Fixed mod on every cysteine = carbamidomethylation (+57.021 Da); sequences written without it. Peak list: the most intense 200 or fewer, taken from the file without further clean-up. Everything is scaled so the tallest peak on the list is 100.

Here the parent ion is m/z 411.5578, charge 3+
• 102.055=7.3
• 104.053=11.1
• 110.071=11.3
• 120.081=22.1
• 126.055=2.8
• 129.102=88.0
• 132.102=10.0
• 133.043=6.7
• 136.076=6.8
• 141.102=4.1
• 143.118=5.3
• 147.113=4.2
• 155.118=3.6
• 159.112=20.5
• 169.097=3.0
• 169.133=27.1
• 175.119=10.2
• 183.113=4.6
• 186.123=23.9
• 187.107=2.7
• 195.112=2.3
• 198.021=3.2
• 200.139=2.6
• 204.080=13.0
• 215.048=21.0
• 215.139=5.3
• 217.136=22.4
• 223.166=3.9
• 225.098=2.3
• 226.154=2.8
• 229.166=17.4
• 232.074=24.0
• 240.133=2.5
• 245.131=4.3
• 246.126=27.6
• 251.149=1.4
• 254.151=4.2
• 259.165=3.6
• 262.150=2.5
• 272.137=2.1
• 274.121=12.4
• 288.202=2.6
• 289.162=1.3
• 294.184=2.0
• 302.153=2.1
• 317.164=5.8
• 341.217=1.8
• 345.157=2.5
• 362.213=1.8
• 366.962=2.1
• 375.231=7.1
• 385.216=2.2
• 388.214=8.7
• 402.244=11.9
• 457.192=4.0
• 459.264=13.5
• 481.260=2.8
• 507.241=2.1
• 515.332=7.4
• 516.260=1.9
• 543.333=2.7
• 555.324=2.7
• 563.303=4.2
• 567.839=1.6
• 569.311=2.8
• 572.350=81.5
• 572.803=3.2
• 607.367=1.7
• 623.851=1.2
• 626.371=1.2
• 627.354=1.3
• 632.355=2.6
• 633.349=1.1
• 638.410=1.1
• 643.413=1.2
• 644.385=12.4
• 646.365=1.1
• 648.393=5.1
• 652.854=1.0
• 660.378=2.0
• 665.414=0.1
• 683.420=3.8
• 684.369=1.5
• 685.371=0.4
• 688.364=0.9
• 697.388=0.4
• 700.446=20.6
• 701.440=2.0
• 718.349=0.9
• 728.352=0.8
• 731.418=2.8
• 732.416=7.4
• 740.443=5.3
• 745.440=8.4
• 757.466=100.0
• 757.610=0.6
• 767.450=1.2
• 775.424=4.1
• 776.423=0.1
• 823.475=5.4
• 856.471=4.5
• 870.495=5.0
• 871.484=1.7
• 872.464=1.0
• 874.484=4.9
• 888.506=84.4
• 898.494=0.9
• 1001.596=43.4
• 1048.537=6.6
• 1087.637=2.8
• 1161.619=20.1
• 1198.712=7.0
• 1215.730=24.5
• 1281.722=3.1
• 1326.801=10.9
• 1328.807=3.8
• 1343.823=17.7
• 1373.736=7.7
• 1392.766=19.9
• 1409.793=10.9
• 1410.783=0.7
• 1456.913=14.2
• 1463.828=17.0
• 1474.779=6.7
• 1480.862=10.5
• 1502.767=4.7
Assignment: ACLMGKGLNRL
Certainty: 99%
Formula: C51H93N17O14S2 | Precursor mass error: -1.1 ppm | Explained intensity: 40% | Backbone bonds with an ion: 10 of 10 | Organism: Mus musculus | Neutral mass: 1231.652 Da
Fragment matches: immonium M 104.05, y1 132.10, immonium C(cam) 133.04, a2 204.08, b2 232.07, y2 288.20, int. LMG 302.15, a3 317.16, b3 345.16, y3-NH3 385.22, y3 402.24, y4 515.33, y5-NH3 555.32, y5 572.35, y10-NH3^2+ 572.80, y6-NH3 683.42, y6 700.45, y7-NH3 740.44, y7 757.47, y8-NH3 871.48, y8 888.51, y9 1001.60, y10 1161.62

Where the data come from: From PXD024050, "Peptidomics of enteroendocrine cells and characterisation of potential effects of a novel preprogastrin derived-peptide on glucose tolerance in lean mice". The analysed material came from Mus musculus. Undigested sample; no protease applied. Note that the instrument was Q Exactive.